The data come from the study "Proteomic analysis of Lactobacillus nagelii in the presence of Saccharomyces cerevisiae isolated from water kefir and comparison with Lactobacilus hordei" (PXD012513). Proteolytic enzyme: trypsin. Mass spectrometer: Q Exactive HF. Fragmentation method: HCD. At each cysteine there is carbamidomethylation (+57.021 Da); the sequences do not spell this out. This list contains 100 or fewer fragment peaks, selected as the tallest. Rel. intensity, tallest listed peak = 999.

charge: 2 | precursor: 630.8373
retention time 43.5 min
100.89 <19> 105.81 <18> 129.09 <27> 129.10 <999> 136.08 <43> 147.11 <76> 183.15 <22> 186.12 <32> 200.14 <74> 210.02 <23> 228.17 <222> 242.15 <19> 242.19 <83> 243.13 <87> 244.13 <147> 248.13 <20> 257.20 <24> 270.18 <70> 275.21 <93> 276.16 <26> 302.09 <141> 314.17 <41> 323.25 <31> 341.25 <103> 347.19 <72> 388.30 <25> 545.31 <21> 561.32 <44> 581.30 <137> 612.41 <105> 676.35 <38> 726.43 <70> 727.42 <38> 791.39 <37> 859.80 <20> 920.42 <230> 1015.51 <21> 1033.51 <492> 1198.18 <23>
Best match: VKIEDDTLAEK, 0.99
Modifications: none; Molecular formula: C54H93N13O21; Intensity explained: 70%; Bonds covered: 8 of 10; From protein: DNA topoisomerase 4 subunit B (parE, A0A3Q8CLY7); Position in protein: 599-609; Taxon: Liquorilactobacillus hordei; Observed mass: 1259.660 Da; Order not shown by the fragments: E4-D5, T7-L8
Fragment matches: 129.10 [y1-H2O]; 1033.51 [y9]; 920.42 [y8]; 228.17 [b2]; 581.30 [y10^2]; 341.25 [b3]; 243.13 [int. IE]; 242.19 [int. KI]; 147.11 [y1]; 347.19 [y3]; 561.32 [y5]; 314.17 [int. LAE]; 676.35 [y6]; 323.25 [b3-H2O]; 276.16 [y2]